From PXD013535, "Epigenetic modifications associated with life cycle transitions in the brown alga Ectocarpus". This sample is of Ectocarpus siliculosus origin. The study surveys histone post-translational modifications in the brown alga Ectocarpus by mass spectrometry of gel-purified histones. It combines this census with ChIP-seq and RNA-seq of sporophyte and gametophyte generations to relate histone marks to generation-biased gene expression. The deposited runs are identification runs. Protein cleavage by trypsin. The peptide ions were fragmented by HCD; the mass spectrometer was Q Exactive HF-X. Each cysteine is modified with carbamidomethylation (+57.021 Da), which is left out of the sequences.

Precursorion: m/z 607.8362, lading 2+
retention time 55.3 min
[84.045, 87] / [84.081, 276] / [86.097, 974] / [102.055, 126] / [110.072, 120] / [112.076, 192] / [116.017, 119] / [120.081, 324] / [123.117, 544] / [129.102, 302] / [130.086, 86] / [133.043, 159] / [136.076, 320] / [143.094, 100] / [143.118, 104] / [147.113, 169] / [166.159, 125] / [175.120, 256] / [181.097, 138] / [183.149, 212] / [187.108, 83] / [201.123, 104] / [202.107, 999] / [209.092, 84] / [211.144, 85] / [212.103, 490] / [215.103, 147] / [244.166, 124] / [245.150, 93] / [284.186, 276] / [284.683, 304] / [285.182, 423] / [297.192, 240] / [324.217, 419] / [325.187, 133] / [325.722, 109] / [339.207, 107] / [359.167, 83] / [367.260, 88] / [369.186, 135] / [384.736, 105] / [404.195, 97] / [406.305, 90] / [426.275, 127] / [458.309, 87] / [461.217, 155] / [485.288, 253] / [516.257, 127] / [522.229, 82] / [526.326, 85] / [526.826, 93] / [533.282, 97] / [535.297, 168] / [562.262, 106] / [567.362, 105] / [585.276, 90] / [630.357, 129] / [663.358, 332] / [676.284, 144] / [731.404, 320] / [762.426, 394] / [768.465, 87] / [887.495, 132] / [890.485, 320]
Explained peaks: y1 +R 175.120 | y5 535.297 | y6 +Q 663.358 | y7 +V 762.426 | y8 +Q 890.485 | b3 +GGP 212.103 | b4 +L 325.187 | a4 297.192 | Imm-Q-NH3 84.045 | Imm-L/I 86.097 | Imm-F 120.081
Proposed peptide: GGPLQVQAAFAR
Posterior probability: 99%
Elemental formula: C54H87N17O15; Calculated mass: 1213.6568 Da; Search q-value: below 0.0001; Protein: Uncharacterized protein (Esi_0474_0015, D7G2G2); Location: 219-230